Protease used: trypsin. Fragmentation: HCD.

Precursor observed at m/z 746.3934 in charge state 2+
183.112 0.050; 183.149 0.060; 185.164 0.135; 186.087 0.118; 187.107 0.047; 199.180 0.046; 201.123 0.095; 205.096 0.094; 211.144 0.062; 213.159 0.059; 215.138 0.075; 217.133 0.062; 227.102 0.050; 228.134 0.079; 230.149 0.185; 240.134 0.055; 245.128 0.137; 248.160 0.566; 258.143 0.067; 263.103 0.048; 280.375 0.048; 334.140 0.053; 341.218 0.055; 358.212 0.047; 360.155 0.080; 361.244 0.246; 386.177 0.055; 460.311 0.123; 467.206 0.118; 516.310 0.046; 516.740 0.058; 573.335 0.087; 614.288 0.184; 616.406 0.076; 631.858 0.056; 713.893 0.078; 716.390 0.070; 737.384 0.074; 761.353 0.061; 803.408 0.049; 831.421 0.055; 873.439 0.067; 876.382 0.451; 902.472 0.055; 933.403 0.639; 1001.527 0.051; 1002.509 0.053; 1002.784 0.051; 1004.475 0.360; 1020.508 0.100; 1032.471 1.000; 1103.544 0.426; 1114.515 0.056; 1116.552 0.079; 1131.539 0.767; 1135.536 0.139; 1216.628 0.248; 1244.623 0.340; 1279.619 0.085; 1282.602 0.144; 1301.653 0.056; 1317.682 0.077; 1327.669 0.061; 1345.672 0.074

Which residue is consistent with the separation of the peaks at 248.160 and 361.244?
The spacing of 113.084 matches leucine or isoleucine (L/I), whose residue mass is 113.084.

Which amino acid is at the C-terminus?
K = lysine.

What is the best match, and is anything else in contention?
NDRLDFDGVVLTK, probability 99%

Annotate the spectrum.
y2 at 248.160; y3 at 361.244; y4 at 460.311; y6 at 616.406; y11 2+ at 631.858; b3 at 386.177; b5 at 614.288; b6 at 761.353; b7 at 876.382; b8 at 933.403; b8 2+ at 467.206; b9 at 1032.471; b9 2+ at 516.740; b10 at 1131.539; b11 at 1244.623; b12 at 1345.672; y2-H2O at 230.149; b10-NH3 at 1114.515; b12-H2O at 1327.669; a9 at 1004.475; a10 at 1103.544; a11 at 1216.628; a12 at 1317.682; precursor-H2O 2+ at 737.384; internal-VL-CO at 185.164; internal-VL at 213.159; internal-LT at 215.138; internal-DF at 263.103

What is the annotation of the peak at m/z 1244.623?
The ion at m/z 1244.623 is b11, corresponding to the first 11 residues (NDRLDFDGVVL), charge 1+.

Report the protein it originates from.
Signal recognition particle protein (ffh, Q8KD87), residues 236 to 248.

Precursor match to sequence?
Against the calculated m/z of 746.3937, the error is -0.4 ppm.

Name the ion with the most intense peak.
The signal at m/z 1032.471 is annotated b9: the first 9 residues (NDRLDFDGV), charge 1+.